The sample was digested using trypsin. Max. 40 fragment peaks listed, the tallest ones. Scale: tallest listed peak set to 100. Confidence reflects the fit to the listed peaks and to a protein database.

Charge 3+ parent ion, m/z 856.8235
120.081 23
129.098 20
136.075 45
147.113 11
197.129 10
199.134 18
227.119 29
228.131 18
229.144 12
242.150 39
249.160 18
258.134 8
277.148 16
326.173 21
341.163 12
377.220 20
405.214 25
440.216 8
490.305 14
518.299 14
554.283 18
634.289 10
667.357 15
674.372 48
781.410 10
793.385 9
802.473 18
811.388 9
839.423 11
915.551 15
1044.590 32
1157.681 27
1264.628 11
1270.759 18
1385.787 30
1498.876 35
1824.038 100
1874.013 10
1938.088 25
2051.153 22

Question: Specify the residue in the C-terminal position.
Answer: Lysine (K).

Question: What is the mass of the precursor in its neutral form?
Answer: 2567.449 Da, calculated as (m/z − 1.00728) × 3.

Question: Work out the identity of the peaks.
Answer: 147.113 [y1 +K]; 674.372 [y6]; 802.473 [y7 +K]; 915.551 [y8 +L]; 1044.590 [y9 +E]; 1157.681 [y10 +I]; 1270.759 [y11 +L]; 1385.787 [y12 +D]; 1498.876 [y13 +I]; 1824.038 [y16 +PEV]; 1938.088 [y17 +N]; 2051.153 [y18 +L]; 242.150 [b3 +AGL]; 405.214 [b4 +Y]; 518.299 [b5 +I]; 377.220 [a4]; 490.305 [a5]; 326.173 [int(PEV)]; 440.216 [int(NPEV)]; 554.283 [int(PEVID)]; 136.075 [imm. Y]

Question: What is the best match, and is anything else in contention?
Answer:
#1 AGLYILNPEVIDLIELKPTSIEK [99%]

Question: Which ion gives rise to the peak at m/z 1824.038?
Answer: m/z 1824.038 represents y16, namely the last 16 residues (PEVIDLIELKPTSIEK), charge 1+.